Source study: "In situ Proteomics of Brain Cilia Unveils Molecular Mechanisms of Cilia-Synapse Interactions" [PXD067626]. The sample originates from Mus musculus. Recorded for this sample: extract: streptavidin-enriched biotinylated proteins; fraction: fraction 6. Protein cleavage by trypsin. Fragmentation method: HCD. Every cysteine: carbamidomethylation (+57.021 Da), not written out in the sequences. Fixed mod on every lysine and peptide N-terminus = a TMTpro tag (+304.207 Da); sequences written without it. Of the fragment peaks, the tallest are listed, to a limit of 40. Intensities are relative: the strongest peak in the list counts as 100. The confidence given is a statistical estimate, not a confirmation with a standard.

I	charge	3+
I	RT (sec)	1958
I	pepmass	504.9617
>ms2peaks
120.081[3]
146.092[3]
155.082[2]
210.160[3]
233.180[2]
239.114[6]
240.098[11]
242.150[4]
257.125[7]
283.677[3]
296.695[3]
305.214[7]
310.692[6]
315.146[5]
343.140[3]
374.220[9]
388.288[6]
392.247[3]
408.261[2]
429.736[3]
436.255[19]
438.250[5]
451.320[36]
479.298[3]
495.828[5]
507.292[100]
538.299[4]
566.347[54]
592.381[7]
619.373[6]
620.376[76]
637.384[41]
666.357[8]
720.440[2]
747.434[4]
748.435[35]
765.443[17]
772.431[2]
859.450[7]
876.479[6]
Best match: MAIQQADK (0.99)
Mods: only the fixed ones; Calculated monoisotopic mass: 1511.8627 Da; Taxon: Mus musculus; Precursor neutral mass: 1511.863 Da
Peak annotations: 242.150 (internal IQ); 257.125 (internal QQ); 283.677 (y2++); 305.214 (cleaved tag); 374.220 (y4-H2O++); 408.261 (a1); 436.255 (b1); 438.250 (y5-H2O++); 451.320 (y1); 479.298 (a2); 507.292 (b2); 566.347 (y2); 592.381 (a3); 619.373 (y3-H2O); 620.376 (b3); 637.384 (y3); 720.440 (a4); 747.434 (y4-H2O); 748.435 (b4); 765.443 (y4)